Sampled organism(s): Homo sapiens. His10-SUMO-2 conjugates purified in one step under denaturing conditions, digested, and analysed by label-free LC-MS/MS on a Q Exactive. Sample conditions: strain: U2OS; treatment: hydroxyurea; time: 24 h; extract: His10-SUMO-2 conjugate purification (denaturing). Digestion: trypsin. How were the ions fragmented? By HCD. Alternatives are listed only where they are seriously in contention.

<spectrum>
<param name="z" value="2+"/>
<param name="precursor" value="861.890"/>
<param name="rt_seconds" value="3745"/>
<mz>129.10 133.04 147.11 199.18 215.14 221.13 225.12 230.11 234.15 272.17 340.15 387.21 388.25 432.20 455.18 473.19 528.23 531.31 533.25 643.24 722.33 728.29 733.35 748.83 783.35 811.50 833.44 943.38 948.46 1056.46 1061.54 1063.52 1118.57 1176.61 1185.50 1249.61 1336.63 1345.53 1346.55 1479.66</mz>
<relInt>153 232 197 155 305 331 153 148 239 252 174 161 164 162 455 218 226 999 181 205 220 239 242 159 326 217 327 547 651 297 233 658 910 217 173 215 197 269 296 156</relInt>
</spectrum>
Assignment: ELDDMGLDSSQPSLSK via the M+1 peak, fairly high, 90%
Theoretical neutral mass: 1720.7825 Da
Intensity explained: 48%
From protein: Zinc finger protein basonuclin-2 (BNC2, Q6ZN30)
Location: 895-910
Order taken from the database: E1-L2, S9-Q11, P12-L14
Fragment annotation: 147.11 y1+ +K, 234.15 y2+ +S, 531.31 y5+ +PSL, 833.44 y8+ +SSQ, 948.46 y9+ +D, 1061.54 y10+ +L, 1118.57 y11+ +G, 1249.61 y12+ +M, 1479.66 y14+ +DD, 473.19 b4+, 129.10 y1-H2O+, 225.12 b2-H2O+, 340.15 b3-H2O+, 455.18 b4-H2O+, 643.24 b6-H2O+, 215.14 a2+